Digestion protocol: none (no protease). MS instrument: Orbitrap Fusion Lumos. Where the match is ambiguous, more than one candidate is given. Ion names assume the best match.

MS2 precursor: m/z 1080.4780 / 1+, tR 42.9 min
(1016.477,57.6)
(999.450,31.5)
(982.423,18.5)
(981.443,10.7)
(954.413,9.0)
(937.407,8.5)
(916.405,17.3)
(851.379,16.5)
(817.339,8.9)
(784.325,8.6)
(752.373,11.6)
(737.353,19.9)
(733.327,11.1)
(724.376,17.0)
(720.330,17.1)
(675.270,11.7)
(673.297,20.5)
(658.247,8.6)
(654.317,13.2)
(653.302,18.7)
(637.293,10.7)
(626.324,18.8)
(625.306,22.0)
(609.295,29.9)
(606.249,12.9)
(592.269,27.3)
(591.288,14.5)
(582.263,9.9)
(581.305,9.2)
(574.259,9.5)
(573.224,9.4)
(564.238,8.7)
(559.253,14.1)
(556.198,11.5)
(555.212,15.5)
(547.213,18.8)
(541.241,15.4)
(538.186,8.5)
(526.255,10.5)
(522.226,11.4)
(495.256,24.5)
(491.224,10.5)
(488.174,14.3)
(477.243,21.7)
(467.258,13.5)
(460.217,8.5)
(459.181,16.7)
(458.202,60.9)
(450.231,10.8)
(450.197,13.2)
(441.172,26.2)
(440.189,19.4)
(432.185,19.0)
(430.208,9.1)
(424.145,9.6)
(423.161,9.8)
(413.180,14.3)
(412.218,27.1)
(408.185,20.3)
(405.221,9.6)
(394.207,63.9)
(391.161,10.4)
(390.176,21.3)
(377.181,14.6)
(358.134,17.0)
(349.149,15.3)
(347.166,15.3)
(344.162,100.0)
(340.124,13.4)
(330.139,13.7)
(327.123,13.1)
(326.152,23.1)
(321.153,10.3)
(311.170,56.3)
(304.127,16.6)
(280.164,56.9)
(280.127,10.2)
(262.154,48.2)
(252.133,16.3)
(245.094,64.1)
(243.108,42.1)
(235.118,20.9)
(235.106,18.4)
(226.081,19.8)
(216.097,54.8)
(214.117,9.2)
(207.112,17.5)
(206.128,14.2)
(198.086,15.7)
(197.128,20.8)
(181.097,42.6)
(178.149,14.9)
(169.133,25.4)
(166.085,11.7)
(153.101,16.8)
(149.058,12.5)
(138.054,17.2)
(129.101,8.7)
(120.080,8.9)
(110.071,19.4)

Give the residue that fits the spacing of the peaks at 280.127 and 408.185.
The match is glutamine (Q): gap 128.058, residue mass 128.059.

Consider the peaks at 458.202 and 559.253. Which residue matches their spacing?
The gap equals 101.051 and corresponds to threonine (T), which has a residue mass of 101.048.

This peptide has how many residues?
It contains 9 residues.

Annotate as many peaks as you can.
{"166.09": "y1 +F", "280.13": "y2 +N", "408.19": "y3 +Q", "522.23": "y4 +N", "245.09": "b2 +M[Oxidation]P", "344.16": "b3 +V", "458.20": "b4 +N", "559.25": "b5 +T", "673.30": "b6 +N", "390.18": "y3-H2O", "606.25": "y5-NH3", "916.41": "y8-NH3", "181.10": "b2-CH4SO", "280.16": "b3-CH4SO", "394.21": "b4-CH4SO", "440.19": "b4-H2O", "495.26": "b5-CH4SO", "541.24": "b5-H2O", "609.30": "b6-CH4SO", "737.35": "b7-CH4SO", "784.33": "b7-NH3", "430.21": "a4", "1016.48": "prec-CH4SO", "311.17": "internal-PVN", "330.14": "internal-NTN", "412.22": "internal-PVNT", "526.26": "internal-PVNTN", "654.32": "internal-PVNTNQ", "120.08": "imm(F)"}

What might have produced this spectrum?
M[Oxidation]PVNTNQNF 99%

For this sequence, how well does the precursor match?
Against the calculated m/z of 1080.4779, the error is +0.1 ppm.

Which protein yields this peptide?
SCY1-like protein 2 (SCYL2, Q6P3W7, Homo sapiens), residues 786 to 794.